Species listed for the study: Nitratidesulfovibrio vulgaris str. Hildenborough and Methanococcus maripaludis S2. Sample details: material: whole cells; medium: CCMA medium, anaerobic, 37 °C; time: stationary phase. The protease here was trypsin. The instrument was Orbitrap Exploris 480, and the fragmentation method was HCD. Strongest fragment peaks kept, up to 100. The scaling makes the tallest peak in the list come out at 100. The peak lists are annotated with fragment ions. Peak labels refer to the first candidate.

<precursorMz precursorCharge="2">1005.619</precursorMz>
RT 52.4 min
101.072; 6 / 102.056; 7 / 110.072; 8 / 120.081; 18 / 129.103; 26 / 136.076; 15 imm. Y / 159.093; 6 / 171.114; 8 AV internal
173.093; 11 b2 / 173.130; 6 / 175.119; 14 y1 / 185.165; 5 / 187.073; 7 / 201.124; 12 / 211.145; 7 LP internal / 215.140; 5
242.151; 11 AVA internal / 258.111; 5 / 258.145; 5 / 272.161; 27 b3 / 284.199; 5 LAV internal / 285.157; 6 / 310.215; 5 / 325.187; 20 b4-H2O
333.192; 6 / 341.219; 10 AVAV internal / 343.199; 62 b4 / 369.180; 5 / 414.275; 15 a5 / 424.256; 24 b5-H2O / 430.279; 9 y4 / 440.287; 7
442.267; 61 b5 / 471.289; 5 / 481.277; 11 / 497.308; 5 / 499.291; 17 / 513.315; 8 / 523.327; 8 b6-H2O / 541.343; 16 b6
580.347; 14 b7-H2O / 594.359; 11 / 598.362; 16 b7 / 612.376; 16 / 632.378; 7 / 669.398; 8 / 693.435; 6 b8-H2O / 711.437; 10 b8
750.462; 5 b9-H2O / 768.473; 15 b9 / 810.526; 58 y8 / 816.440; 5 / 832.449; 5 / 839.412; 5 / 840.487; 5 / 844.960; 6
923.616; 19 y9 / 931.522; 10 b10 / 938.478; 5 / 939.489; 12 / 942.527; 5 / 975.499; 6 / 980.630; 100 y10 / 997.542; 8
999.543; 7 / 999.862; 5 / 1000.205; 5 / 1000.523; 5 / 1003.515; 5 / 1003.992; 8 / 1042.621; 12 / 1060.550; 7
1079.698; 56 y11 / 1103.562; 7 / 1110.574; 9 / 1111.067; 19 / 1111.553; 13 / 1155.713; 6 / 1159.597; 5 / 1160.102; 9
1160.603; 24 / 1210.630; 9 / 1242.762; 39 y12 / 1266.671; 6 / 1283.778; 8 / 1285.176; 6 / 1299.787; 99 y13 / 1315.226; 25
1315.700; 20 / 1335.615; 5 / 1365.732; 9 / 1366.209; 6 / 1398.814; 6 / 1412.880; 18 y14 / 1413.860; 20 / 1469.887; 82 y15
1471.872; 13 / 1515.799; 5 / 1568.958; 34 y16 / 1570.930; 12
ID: TAVAVVGLGYVGLPLAVALAR, firm
Mods: none
Chemical formula: C94H160N24O24
Theoretical neutral mass: 2009.2037 Da
Bond coverage: 14 of 20
Measured neutral mass: 2009.223 Da
Residues whose order the peaks leave open: T1-A2, P14-V17, A18-A20